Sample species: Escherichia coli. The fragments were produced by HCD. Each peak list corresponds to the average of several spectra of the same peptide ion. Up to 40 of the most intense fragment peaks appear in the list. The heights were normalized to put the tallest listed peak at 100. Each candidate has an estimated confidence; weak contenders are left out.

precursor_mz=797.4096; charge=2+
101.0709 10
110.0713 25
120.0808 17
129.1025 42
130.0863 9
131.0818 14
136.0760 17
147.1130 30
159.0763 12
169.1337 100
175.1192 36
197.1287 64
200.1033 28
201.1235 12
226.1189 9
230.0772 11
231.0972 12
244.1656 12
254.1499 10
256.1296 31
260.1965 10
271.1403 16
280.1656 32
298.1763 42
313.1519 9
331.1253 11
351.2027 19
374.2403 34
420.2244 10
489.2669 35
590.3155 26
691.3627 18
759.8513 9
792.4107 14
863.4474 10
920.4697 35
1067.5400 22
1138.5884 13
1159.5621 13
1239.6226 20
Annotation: 120.0808 (imm. F), 129.1025 (y(1)-H2O), 130.0863 (y(1)-NH3), 131.0818 (a(2)), 147.1130 (y(1)), 159.0763 (b(2)), 256.1296 (b(3)), 260.1965 (y(2)), 280.1656 (internal PVT-H2O), 298.1763 (internal PVT), 331.1253 (internal TN(deam)N), 374.2403 (y(3)), 489.2669 (y(4)), 590.3155 (y(5)), 691.3627 (y(6)), 792.4107 (y(7)), 863.4474 (y(8)), 920.4697 (y(9)), 1067.5400 (y(10)), 1239.6226 (y(12))
Leading candidate: SAPVTAFGATTTN(deam)NIK (prob. 90%); SAPVTAFGATTTNN(deam)IK (prob. 10%)
Modified residues: deamidation on N13
Molecular formula: C69H112N18O25
Calculated mass: 1592.8046 Da
Share of listed intensity explained: 52%
Source protein: Flagellin (fliC, P04949)
Protein positions: 184-199
Organism: Escherichia coli